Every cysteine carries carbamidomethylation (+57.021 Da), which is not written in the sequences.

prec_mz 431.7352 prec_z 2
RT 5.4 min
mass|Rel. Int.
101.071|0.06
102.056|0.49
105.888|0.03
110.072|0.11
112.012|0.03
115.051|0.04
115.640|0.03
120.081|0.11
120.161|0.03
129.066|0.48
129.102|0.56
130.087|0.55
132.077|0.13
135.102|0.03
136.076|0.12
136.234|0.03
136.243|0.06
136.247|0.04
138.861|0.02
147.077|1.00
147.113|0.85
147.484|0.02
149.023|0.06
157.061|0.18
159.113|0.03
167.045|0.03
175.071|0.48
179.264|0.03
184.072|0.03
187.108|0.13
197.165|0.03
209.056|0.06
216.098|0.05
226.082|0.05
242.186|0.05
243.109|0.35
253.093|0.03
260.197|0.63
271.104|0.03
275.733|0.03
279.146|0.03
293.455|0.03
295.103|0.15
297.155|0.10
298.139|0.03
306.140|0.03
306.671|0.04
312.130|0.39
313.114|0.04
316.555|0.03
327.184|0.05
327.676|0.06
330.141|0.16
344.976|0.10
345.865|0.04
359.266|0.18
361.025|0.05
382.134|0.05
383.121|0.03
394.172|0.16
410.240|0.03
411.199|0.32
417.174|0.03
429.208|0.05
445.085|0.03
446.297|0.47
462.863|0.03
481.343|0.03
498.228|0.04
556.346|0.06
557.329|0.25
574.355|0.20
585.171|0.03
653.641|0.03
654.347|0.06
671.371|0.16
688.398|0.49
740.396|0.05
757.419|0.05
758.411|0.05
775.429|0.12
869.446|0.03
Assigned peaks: y1 (147.113), y2 (260.197), y3 (359.266), y4 (446.297), y5 (574.355), y6 (688.398), y7 (775.429), b2 (175.071), b4 (417.174), y1-H2O (129.102), y1-NH3 (130.087), y2-H2O (242.186), y5-H2O (556.346), y5-NH3 (557.329), y6-NH3 (671.371), y7-H2O (757.419), y7-NH3 (758.411), b2-H2O (157.061), b3-H2O (271.104), a2 (147.077), int(SV-CO) (159.113), int(SV) (187.108), int(QS) (216.098), int(NQ) (243.109), int(SNQ-H2O) (312.130), int(SNQ) (330.141), int(NQSV) (429.208), imm(Q) (101.071)
Best match: SSNQSVLK
How sure: 99%
PTMs: none
Calculated monoisotopic mass: 861.4556 Da
Explained intensity: 66%
Bonds covered: 7 of 7
Protein: Carbonic anhydrase 1 (Ca1, P13634)
Position in protein: 74-81
Organism: Mus musculus
Neutral mass: 861.456 Da
Specificity: one end was not made by the enzyme

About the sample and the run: Sample species: Mus musculus. Experimental condition: fraction: SAX fraction pH 3. Protease for the digest: trypsin. The spectra were recorded with HCD fragmentation.